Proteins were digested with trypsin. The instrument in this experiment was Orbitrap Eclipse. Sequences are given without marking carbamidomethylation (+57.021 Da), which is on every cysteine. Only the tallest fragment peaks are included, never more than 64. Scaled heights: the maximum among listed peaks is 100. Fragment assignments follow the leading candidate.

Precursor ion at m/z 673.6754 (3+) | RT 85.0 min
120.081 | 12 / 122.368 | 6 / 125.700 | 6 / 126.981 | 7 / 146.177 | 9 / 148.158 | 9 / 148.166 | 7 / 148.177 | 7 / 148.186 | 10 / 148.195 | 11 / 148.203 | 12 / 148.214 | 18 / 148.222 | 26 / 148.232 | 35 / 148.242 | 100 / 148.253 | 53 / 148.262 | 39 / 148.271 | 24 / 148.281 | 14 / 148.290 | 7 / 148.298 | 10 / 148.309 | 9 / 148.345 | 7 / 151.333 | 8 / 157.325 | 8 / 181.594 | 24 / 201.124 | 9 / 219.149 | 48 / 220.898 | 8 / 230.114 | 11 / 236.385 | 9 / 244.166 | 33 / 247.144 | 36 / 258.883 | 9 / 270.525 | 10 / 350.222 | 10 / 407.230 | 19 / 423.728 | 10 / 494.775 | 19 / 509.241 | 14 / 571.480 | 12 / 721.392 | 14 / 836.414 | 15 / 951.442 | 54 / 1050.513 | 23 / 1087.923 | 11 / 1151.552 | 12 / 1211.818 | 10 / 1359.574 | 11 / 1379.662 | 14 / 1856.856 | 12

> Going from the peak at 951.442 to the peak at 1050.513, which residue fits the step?
A difference of 99.071 is observed; it matches valine (V), residue mass 99.068.

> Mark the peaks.
951.442: y8
219.149: a2
247.144: b2
244.166: y2
1050.513: y9
407.230: y3
836.414: y7
721.392: y6
1379.662: y12
509.241: VFFD internal
1151.552: y10
120.081: F immonium

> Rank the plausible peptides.
VFVFFDLTVDDQSVYPK, probability 99%

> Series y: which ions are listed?
y2, y3, y6, y7, y8, y9, y10 and y12.

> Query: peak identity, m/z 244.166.
Peak at m/z 244.166, assigned y2: the last 2 residues (PK), charge 1+.